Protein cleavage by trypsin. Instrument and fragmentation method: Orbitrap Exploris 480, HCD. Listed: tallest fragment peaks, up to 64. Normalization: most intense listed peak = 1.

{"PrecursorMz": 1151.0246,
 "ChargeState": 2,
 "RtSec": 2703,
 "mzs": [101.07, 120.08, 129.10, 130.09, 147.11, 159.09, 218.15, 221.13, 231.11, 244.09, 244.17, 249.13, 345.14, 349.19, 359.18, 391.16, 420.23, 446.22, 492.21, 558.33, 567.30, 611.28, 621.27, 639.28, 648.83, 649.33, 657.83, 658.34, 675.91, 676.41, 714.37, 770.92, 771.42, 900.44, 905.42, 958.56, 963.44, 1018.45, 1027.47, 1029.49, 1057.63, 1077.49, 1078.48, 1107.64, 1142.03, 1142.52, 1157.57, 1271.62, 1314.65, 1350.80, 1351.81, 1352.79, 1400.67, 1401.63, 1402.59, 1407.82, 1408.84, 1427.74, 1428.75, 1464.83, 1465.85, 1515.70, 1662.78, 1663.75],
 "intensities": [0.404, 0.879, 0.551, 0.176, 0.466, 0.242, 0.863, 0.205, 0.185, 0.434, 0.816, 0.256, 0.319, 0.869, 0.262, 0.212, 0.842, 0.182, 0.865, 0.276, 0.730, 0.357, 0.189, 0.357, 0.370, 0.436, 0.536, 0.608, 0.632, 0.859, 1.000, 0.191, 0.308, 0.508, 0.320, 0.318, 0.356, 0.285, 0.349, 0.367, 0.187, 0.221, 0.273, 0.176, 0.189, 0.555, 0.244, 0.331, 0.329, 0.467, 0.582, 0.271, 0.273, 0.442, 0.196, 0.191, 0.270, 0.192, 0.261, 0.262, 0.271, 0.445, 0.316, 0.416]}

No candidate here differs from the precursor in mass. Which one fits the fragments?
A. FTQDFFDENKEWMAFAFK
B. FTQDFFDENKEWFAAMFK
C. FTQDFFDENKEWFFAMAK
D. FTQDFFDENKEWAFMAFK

The peptide is FTQDFFDENKEWFFAMAK (C). Tally of matched b and y ions: 14 for A, 15 for B, 18 for C and 14 for D.

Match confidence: very strong, 99%
Assignments:
101.07 Q immonium
120.08 F immonium
129.10 y1-18
130.09 y1-17
147.11 y1
159.09 W immonium
218.15 y2
221.13 a2
231.11 b2-18
244.09 internal-QD
249.13 b2
345.14 internal-TQD
349.19 y3
359.18 b3-18
391.16 internal-QDF
420.23 y4
492.21 b4
567.30 y5
611.28 a5
621.27 b5-18
639.28 b5
714.37 y6
900.44 y7
905.42 y14^2
1018.45 y16-17^2
1029.49 y8
1077.49 y17^2
1142.52 precursor-17^2
1157.57 y9
1271.62 y10
1400.67 y11
1515.70 y12
1662.78 y13
Likely also present: TSGLSPEKLNDTAILIGSSTGGPPVVSSIISNIPK, charge 3, m/z 1150.63; its peaks: y2 244.17, b5 446.22, y5 558.33, y9 958.56, y10 1057.63, b13 1314.65, y13 1350.80, y14 1407.82, b14 1427.74